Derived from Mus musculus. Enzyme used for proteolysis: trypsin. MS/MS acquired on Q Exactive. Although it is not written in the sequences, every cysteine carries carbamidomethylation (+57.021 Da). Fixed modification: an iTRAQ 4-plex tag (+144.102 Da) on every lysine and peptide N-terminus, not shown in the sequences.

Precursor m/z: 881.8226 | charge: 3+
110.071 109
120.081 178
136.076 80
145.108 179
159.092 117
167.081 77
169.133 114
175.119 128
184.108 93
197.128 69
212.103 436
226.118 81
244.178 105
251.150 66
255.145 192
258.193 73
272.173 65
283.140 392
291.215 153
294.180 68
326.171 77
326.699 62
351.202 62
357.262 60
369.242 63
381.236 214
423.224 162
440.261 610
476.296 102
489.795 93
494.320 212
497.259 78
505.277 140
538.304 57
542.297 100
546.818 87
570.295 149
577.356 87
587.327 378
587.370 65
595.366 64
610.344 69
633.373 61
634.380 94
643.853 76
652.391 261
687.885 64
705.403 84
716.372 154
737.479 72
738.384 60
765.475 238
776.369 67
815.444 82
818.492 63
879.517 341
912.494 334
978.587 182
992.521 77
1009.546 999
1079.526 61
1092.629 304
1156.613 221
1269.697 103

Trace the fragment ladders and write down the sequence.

The precursor at m/z 881.8226 with charge 3+ has a neutral mass of 2642.446 Da.

The y-ion series, read from the C-terminus, with a start of 19.018 (water plus a proton):
y1 175.119: +156.101 = R
y2 272.173: +97.054 = P
y4 440.261: +168.088 = a gap that may be A + P (this step gives no order)
y5 587.327: +147.066 = F
y6 716.372: +129.045 = E
y7 815.444: +99.072 = V
y8 912.494: +97.050 = P
y9 1009.546: +97.052 = P
y10 1156.613: +147.067 = F
y11 1269.697: +113.084 = L/I
Last y ion to MH+: 1373.76 = residues left unassigned

In the b series, reading runs from the N-terminus and begins at a proton (1.007):
b1 244.178: +243.171 = V with the terminal +144.10
b2 381.236: +137.058 = H
b3 494.320: +113.084 = L/I
b4 595.366: +101.046 = T
b5 652.391: +57.025 = G
b6 765.475: +113.084 = L/I
b7 879.517: +114.042 = N
b8 978.587: +99.070 = V
b9 1092.629: +114.042 = N

From b 1092.629, y 1269.697 and the neutral mass: 282.13 = residues left unassigned

Reading, N- to C-terminus: VHLTGLNVN(282.13 Da)LFPPVEF(168.088 Da)PR (unresolved stretches are given as masses). Any L could be I.

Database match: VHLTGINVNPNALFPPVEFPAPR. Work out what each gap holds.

The gap of 282.13 is PNA, calculated 282.133.
The gap of 168.088 is PA, calculated 168.090.
The whole peptide comes to 2642.445 Da, against 2642.446 measured.

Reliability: 99%
Peak labels: imm(H) 110.071; imm(F) 120.081; whole tag 145.108; PV-CO internal 169.133; y1 175.119; NP-CO internal 184.108; PV internal 197.128; NP internal 212.103; b1 244.178; HL internal 251.150; y2-NH3 255.145; y2 272.173; PNA internal 283.140; PPV internal 294.180; PVE internal 326.171; b5++ 326.699; b2 381.236; PPVE internal 423.224; y4 440.261; b8++ 489.795; b3 494.320; y9++ 505.277; b9-NH3++ 538.304; b9++ 546.818; PPVEF internal 570.295; b4-H2O 577.356; y5 587.327; b4 595.366; b5-H2O 634.380; b11-NH3++ 643.853; b5 652.391; b12++ 687.885; y6 716.372; a6 737.479; b6 765.475; y7 815.444; b7 879.517; y8 912.494; b8 978.587; y9-NH3 992.521; y9 1009.546; b9 1092.629; y10 1156.613; y11 1269.697